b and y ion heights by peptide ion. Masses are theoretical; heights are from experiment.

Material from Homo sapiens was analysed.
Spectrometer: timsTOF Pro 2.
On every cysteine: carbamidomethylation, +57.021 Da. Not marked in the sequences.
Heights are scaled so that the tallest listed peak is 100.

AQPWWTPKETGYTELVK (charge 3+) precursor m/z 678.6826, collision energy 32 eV
359.265	38	y3
488.308	15	y4
584.316	51	y10(2+)
632.843	15	y11(2+)
683.367	91	y12(2+)
752.419	56	y6
776.406	69	y13(2+)
917.972	100	y15(2+)
1264.678	15	y11
1365.726	16	y12
1551.805	59	y13

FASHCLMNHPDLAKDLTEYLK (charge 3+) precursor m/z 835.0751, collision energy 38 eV
260.197	89	y2
423.260	44	y3
443.204	19	b4
481.205	48	b8(2+)
505.282	100	y8(2+)
549.734	54	b9(2+)
603.234	27	b5
655.774	14	b11(2+)
703.382	32	y12(2+)
712.316	29	b12(2+)
811.882	59	b14(2+)
894.453	27	y15(2+)
961.402	38	b8
1009.556	30	y8
1080.594	27	y9
1098.461	62	b9
1143.056	12	y19(2+)
1405.757	29	y12

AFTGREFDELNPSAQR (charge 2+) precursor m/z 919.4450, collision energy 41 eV
558.299	67	y5
914.469	47	y8
924.421	100	b8
1176.564	47	y10
1280.591	20	b11
1305.607	51	y11

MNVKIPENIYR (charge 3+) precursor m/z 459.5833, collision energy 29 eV
246.091	37	b2
338.182	46	y2
345.159	23	b3
396.206	60	y6(2+)
451.266	57	y3
473.254	27	b4
565.309	100	y4
566.330	22	y9(2+)
586.338	12	b5
694.352	27	y5
791.405	44	y6
904.489	28	y7
1032.584	27	y8

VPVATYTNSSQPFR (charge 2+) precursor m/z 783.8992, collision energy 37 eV
296.197	73	b3
367.234	51	b4
419.240	90	y3
936.453	22	y8
1099.517	25	y9
1200.564	100	y10
1271.601	31	y11
1370.670	20	y12

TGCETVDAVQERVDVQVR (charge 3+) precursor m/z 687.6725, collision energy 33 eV
319.107	89	b3
402.246	16	y3
448.150	100	b4
500.780	70	y8(2+)
501.314	14	y4
564.810	36	y9(2+)
614.344	33	y10(2+)
616.341	59	y5
648.266	79	b6
649.862	97	y11(2+)
707.376	76	y12(2+)
715.410	14	y6
756.910	53	y13(2+)
807.434	44	y14(2+)
871.955	14	y15(2+)
951.971	67	y16(2+)
980.481	74	y17(2+)

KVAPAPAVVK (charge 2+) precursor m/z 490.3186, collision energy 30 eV
246.181	23	y2
345.250	55	y3
416.287	32	y4
467.298	23	b5
513.340	96	y5
584.377	19	y6
635.388	39	b7
681.429	75	y7
734.456	54	b8
752.466	100	y8
833.524	18	b9
851.535	21	y9